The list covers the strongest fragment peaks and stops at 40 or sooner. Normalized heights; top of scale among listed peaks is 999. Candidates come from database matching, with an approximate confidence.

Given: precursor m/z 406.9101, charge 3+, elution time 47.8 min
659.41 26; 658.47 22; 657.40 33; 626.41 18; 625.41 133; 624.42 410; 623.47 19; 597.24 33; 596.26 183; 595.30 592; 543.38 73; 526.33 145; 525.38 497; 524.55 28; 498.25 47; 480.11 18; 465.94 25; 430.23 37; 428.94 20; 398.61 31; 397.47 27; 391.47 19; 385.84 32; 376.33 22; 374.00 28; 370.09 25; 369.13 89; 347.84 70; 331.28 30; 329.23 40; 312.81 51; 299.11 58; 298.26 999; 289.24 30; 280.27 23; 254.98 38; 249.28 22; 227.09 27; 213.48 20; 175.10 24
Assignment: [TMT6plex]-VPVVPEHGR (very strong)
Mods: a TMT 6/10/11-plex tag on the N-terminus | Cleavages seen: 6 of 8 | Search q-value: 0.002 | Protein match: Alpha-2-macroglobulin (A2M, Q7SIH1) | Residues: 888-896 | Species: Bos taurus | Observed mass: 1217.708 Da | Specificity: one end was not made by the enzyme
Interpreted peaks: y1 (175.10), y3 (369.13), y4 (498.25), y5 (595.30), y5²⁺ (298.26), y6²⁺ (347.84), b1 (329.23), b3 (525.38), b4 (624.42), b4²⁺ (312.81), y3 13C (370.09), b3 13C (526.33), y5 13C (596.26), b4 13C (625.41)

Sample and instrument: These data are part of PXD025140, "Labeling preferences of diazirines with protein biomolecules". The sample derives from Homo sapiens. Conditions of this sample: strain: SK-N-SH; material: cells; extract: streptavidin enrichment of probe-labelled proteins, tryptic peptides; fraction: fraction 3. The digestion used trypsin. Tandem mass spectra were obtained on Orbitrap Fusion by means of CID fragmentation. Fragment tolerance: 0.5 m/z.